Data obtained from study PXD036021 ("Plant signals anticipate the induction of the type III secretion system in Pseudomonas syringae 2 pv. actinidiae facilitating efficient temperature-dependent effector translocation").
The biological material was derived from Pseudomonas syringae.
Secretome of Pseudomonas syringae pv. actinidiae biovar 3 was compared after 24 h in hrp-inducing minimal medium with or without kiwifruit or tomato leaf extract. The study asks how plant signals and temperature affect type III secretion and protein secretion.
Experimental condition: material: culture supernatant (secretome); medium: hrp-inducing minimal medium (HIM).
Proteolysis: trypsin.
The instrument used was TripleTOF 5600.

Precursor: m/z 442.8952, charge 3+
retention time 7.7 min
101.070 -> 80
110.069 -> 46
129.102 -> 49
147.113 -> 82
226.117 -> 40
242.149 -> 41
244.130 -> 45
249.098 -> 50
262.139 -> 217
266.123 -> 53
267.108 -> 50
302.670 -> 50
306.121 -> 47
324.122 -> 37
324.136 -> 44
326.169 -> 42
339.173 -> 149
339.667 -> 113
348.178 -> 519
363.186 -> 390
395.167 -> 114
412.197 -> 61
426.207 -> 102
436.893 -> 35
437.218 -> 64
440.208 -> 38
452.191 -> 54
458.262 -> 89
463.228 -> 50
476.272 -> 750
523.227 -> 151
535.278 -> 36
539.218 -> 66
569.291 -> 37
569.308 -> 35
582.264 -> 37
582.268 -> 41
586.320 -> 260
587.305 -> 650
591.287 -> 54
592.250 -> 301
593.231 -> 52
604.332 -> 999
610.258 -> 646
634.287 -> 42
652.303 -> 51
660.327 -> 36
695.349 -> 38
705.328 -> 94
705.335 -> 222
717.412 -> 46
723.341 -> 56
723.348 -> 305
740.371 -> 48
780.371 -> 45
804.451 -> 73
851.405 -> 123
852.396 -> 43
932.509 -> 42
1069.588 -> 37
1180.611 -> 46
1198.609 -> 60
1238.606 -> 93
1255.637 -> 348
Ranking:
  AGEHQSIQLTDK, 0.99
Modified residues: none; Calculated monoisotopic mass: 1325.6575 Da; Precursor mass error: +4.7 ppm; Intensity explained: 76%; Cleavages seen: 11 of 11; Protein match: Rhs family protein (YA0595_22080, A0AAW4E4Y5); Location: 49-60; Organism: Pseudomonas syringae; Neutral mass: 1325.664 Da
Peak identities:
147.113: y(1) +K
262.139: y(2) +D
363.186: y(3) +T
476.272: y(4) +L
604.332: y(5) +Q
302.670: y(5)++
717.412: y(6) +I
804.451: y(7) +S
932.509: y(8) +Q
535.278: y(9)++ +H
1198.609: y(10) +E
1255.637: y(11) +G
395.167: b(4)
523.227: b(5) +Q
610.258: b(6) +S
723.341: b(7) +I
851.405: b(8) +Q
426.207: b(8)++
129.102: y(1)-H2O
244.130: y(2)-H2O
458.262: y(4)-H2O
586.320: y(5)-H2O
587.305: y(5)-NH3
1180.611: y(10)-H2O
591.287: y(10)-NH3++
1238.606: y(11)-NH3
592.250: b(6)-H2O
593.231: b(6)-NH3
705.328: b(7)-H2O
582.268: b(11)-NH3++
101.070: a(2)
582.264: a(6)
695.349: a(7)
436.893: prec-H2O+++
437.218: prec-NH3+++
242.149: IQ internal
249.098: EH-H2O internal
266.123: HQ internal
267.108: EH internal
452.191: GEHQ internal
110.069: imm H